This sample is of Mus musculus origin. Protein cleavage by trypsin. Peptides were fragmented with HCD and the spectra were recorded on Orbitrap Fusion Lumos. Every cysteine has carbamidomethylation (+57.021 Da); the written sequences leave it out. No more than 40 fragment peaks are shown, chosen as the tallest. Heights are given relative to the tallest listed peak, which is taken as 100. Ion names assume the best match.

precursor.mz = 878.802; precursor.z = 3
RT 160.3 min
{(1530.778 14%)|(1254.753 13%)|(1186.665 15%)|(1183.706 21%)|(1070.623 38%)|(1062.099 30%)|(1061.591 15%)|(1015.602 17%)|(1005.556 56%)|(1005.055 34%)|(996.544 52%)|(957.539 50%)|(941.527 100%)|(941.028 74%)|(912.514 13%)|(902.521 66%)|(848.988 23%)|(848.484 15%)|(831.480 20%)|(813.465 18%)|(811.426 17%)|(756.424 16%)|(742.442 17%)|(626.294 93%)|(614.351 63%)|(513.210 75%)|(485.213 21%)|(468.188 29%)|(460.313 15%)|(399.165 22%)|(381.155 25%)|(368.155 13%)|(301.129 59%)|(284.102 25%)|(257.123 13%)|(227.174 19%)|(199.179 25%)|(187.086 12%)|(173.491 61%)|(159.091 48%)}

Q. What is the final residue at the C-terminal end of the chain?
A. K (lysine).

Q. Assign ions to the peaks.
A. 614.35 (y5), 742.44 (y6 +K), 957.54 (y8 +SQ), 1070.62 (y9 +I), 1183.71 (y10 +I), 1254.75 (y11 +A), 756.42 (y13^2+ +EQ), 848.48 (y15^2+ +AL), 912.51 (y16^2+ +Q), 941.03 (y17^2+ +G), 1005.06 (y18^2+ +Q), 1061.59 (y19^2+ +L), 399.17 (b3 +[Gln->pyro-Glu]-QTW), 513.21 (b4 +N), 626.29 (b5 +L), 996.54 (y18-NH3^2+), 381.16 (b3-H2O), 485.21 (a4), 199.18 (int(II-CO)), 227.17 (int(II)), 257.12 (int(GQA)), 301.13 (int(WN)), 159.09 (W immonium), 848.99 (y15^2+ isotope), 941.53 (y17^2+ isotope), 1005.56 (y18^2+ isotope), 1062.10 (y19^2+ isotope)

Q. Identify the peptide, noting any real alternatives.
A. [Gln->pyro-Glu]-QTWNLQGQALEQAIISQKPQLEK
Certainty: 0.99

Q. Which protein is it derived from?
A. Tyrosine-protein kinase SYK (Syk, P48025), residues 133 to 155.